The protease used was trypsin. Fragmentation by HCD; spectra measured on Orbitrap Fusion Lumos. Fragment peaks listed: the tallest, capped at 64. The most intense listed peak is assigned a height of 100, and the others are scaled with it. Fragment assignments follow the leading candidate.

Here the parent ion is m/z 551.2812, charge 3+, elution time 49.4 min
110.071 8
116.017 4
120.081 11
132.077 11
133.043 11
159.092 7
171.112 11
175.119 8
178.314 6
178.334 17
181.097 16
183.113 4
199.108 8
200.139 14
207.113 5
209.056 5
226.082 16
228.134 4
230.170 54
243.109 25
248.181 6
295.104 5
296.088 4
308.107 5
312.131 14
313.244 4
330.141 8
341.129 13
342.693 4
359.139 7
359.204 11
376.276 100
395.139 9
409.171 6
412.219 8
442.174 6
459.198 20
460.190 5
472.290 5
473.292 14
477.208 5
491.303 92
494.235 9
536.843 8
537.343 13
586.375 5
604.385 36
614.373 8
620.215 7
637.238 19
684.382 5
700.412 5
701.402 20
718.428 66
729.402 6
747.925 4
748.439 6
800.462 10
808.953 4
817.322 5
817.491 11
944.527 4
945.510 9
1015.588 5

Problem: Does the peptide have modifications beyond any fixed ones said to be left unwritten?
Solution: Yes, report carbamidomethylation on C5 and a TMT 6/10/11-plex tag on K12.

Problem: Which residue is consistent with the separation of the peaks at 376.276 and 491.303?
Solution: A difference of 115.027 is observed; it matches aspartate (D), residue mass 115.027.

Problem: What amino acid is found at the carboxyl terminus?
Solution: Lysine, K.

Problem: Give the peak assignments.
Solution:
y1: 376.276
y2: 491.303
y3: 604.385
y4: 718.428
y5: 817.491
y7: 1015.588
b2: 243.109
b3: 330.141
b4: 477.208
b5: 637.238
y2-H2O: 473.292
y3-H2O: 586.375
y4-H2O: 700.412
y4-NH3: 701.402
y5-NH3: 800.462
b2-NH3: 226.082
b3-H2O: 312.131
b4-H2O: 459.198
b5-NH3: 620.215
b7-H2O: 817.322
int PT-CO: 171.112
int PT-H2O: 181.097
int PT: 199.108
int NL-CO: 200.139
int NL: 228.134
int FC(+57.02): 308.107
int C(+57.02)PT-H2O: 341.129
int C(+57.02)PT: 359.139
int SFC(+57.02): 395.139
int PTVN: 412.219
immonium F: 120.081
immonium C(cam): 133.043
whole tag: 230.170

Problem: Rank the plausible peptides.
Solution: NQSFC(+57.02)PTVNLDK(+229.16)
P(correct): 99%

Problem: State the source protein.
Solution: Large ribosomal subunit protein uL15 (RPL27A, P46776), residues 66 to 77.

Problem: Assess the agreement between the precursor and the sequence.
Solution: Using the theoretical m/z of 551.2819, one obtains an error of -1.3 ppm.